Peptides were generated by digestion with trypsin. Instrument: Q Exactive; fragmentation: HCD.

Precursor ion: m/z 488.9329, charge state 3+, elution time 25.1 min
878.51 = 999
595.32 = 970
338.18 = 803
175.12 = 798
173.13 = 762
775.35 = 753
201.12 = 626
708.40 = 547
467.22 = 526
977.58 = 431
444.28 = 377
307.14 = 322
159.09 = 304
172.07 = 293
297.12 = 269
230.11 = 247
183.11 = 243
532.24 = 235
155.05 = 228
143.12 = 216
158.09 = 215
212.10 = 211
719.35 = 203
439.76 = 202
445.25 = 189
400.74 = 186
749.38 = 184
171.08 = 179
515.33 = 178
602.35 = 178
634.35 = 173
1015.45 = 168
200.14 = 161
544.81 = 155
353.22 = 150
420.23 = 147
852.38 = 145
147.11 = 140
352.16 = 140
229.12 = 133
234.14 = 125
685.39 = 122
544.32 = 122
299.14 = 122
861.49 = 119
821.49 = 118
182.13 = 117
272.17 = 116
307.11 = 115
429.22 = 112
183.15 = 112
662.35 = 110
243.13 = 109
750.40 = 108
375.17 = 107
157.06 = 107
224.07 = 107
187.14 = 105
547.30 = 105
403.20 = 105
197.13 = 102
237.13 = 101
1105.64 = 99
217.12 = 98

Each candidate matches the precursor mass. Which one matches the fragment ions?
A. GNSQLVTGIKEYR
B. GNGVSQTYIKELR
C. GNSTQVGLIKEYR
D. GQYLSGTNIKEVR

GNSTQVGLIKEYR, listed as C. For the b and y ions, the match counts are 6 for A, 3 for B, 11 for C and 1 for D.

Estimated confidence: secure
Peak assignments: y1 = 175.12; y2 = 338.18; y3 = 467.22; y4 = 595.32; y5 = 708.40; y6 = 821.49; y7 = 878.51; y7^2 = 439.76; y8 = 977.58; y9 = 1105.64; b2 = 172.07; y1-17 = 158.09; y7-17 = 861.49; y9-18^2 = 544.32; y9-17^2 = 544.81; b2-17 = 155.05; int TQ-18 = 212.10; int TQ = 230.11